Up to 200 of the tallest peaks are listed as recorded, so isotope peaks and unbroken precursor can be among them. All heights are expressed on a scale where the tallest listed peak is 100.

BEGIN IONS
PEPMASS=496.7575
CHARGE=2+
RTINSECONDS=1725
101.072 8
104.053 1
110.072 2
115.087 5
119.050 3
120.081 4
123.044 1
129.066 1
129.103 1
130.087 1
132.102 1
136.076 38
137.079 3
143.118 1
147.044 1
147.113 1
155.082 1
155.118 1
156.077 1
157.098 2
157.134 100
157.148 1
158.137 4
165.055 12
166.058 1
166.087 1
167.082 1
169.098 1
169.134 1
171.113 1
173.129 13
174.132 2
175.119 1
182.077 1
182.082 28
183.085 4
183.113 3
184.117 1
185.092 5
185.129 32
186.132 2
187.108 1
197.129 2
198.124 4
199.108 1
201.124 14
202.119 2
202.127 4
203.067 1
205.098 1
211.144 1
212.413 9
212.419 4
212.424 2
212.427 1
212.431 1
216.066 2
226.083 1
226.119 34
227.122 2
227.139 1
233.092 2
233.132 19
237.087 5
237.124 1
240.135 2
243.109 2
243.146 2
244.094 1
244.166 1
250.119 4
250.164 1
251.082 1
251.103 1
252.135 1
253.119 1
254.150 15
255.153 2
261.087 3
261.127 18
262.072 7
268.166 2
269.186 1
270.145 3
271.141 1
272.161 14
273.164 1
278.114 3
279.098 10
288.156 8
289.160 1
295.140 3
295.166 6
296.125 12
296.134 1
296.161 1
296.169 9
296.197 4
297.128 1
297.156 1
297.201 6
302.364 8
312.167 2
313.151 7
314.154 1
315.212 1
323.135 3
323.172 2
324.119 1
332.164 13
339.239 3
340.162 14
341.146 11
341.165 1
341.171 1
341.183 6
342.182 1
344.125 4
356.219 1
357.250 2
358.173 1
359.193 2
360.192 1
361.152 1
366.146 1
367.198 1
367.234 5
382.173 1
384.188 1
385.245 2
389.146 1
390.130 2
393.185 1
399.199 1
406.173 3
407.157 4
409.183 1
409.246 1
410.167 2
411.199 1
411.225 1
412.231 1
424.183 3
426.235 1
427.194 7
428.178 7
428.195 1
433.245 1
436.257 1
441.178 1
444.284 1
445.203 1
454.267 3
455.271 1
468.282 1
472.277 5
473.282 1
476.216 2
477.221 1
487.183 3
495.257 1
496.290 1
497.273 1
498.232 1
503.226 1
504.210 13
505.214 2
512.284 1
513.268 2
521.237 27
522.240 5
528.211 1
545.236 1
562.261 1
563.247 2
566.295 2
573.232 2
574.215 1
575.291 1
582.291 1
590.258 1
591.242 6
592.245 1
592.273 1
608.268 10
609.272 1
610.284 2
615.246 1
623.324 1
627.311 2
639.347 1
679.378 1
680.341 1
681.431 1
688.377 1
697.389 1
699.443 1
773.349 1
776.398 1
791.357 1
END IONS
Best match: AISISPQNY (99%)
Modifications: none | Molecular formula: C44H69N11O15 | Calculated monoisotopic mass: 991.4975 Da | Mass error: +3.0 ppm | Share of listed intensity explained: 65% | Specificity: one end was not made by the enzyme
Peaks accounted for: imm. Q at 101.072, imm. Y at 136.076, imm. Y 13C at 137.079, SP-CO internal at 157.098, a2 at 157.134, a2 13C at 158.137, SP-H2O internal at 167.082, IS-CO internal at 173.129, IS-CO internal 13C at 174.132, y1 at 182.082, y1 13C at 183.085, IS-H2O internal at 183.113, IS-H2O internal 13C at 184.117, SP internal at 185.092, b2 at 185.129, b2 13C at 186.132, PQ-CO internal at 198.124, IS internal at 201.124, IS internal 13C at 202.127, PQ internal at 226.119, PQ internal 13C at 227.122, QN internal at 243.109, a3 at 244.166, b3-H2O at 254.150, b3-H2O 13C at 255.153, SIS-H2O internal at 270.145, b3 at 272.161, b3 13C at 273.164, y2-H2O at 278.114, y2-NH3 at 279.098, SIS internal at 288.156, SIS internal 13C at 289.160, SPQ-H2O internal at 295.140, y2 at 296.125, SPQ internal at 313.151, SPQ internal 13C at 314.154, PQN internal at 340.162, PQN internal 13C at 341.165, a4 at 357.250, b4-H2O at 367.234, b4 at 385.245, y3-H2O at 406.173, y3-NH3 at 407.157, y3 at 424.183, ISPQ internal at 426.235, SPQN internal at 427.194, SPQN internal 13C at 428.195, a5 at 444.284, b5-H2O at 454.267, b5-H2O 13C at 455.271, b5 at 472.277, b5 13C at 473.282, y4-H2O at 503.226, y4-NH3 at 504.210, y4-NH3 13C at 505.214, y4 at 521.237, y4 13C at 522.240, y5-H2O at 590.258, y5-NH3 at 591.242, y5-NH3 13C at 592.245, y5 at 608.268, y5 13C at 609.272, b7-H2O at 679.378, b7 at 697.389, y7-NH3 at 791.357

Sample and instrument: The specimen is from Legionella pneumophila. Protein cleavage by trypsin. Fragment spectra were generated by HCD and measured on Q Exactive.